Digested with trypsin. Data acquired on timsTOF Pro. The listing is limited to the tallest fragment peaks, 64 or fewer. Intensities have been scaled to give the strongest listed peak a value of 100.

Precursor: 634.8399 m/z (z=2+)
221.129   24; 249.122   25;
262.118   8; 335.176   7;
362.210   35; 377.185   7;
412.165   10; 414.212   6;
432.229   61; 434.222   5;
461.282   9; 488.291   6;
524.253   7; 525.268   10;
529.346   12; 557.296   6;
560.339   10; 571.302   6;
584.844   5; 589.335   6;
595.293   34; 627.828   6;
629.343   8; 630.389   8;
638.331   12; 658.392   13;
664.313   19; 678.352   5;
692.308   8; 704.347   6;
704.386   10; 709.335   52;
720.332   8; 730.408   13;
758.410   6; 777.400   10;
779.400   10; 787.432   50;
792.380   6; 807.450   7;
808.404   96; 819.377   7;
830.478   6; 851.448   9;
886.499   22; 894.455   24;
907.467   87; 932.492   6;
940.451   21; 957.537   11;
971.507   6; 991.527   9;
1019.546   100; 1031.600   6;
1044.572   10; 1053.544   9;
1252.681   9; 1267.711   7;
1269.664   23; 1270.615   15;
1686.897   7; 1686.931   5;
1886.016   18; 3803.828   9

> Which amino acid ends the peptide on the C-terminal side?
K, lysine.

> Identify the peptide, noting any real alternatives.
TFLVVNYPMGK (99%)

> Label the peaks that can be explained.
335.176 y3; 432.229 y4; 595.293 y5; 709.335 y6; 808.404 y7; 907.467 y8; 249.122 b2; 362.210 b3; 461.282 b4; 560.339 b5; 692.308 y6-NH3; 221.129 a2; 377.185 internal VNY

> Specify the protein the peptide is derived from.
Rap-GAP domain-containing protein (JYZ213_LOCUS21671, A0A814PGQ2, Adineta steineri), residues 2368 to 2378; number of other genes with the same peptide: 5.

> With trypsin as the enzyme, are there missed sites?
None present.

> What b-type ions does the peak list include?
b2, b3, b4 and b5.

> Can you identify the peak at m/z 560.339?
m/z 560.339 is identified as b5, representing the first 5 residues (TFLVV), charge 1+.